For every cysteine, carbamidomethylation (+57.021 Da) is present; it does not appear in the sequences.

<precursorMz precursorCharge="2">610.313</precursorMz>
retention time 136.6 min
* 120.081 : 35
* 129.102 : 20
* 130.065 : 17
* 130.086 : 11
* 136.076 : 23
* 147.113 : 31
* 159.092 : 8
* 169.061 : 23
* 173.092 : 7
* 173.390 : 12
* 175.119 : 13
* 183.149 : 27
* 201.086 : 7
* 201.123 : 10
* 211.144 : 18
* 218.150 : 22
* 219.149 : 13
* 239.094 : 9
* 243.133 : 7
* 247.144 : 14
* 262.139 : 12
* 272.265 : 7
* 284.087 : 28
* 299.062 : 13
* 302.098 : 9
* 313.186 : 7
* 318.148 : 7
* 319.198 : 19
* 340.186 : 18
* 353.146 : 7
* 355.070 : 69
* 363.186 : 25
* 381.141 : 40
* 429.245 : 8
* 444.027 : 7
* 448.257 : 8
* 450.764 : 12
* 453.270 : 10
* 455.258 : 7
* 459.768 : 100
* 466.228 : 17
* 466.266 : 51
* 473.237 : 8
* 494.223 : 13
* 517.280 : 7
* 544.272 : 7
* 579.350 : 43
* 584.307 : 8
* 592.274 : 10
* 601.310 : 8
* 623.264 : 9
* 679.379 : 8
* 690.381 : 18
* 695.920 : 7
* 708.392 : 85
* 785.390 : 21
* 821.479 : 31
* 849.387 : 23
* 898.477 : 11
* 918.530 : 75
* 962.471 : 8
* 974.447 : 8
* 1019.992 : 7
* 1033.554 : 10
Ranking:
* EGDPLEIFTAK	near certain, 99%
Calculated mass: 1218.6132 Da
Bond coverage: 9 of 10
Order taken from the database: E1-G2
Peak identities:
120.081: imm(F)
129.102: y1-H2O
130.086: y1-NH3
147.113: y1
169.061: b2-H2O
173.092: int TA
183.149: int PL-CO
201.123: y2-NH3
211.144: int PL
218.150: y2
243.133: int LE
284.087: b3-H2O
302.098: b3
319.198: y3
340.186: int PLE
381.141: b4-H2O
448.257: y4-H2O
450.764: y8-H2O++
453.270: int PLEI
459.768: y8++
466.266: y4
494.223: b5-H2O
517.280: y9++
579.350: y5
601.310: parent-H2O++
623.264: b6-H2O
690.381: y6-H2O
708.392: y6
821.479: y7
918.530: y8
1033.554: y9

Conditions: Fecal microbes isolated by differential centrifugation; triflic acid protein extraction, reduction, alkylation, trypsin digestion (or FP-probe streptavidin enrichment); C18 desalting; 4 h nano C18 gradient; Orbitrap Fusion DDA, MS1 120K, MS2 30K. Recorded for this sample: organism: human gut microbiota; material: fecal microbes (stool). The protease used was trypsin. Peptides were fragmented with HCD and the spectra were recorded on Orbitrap Fusion.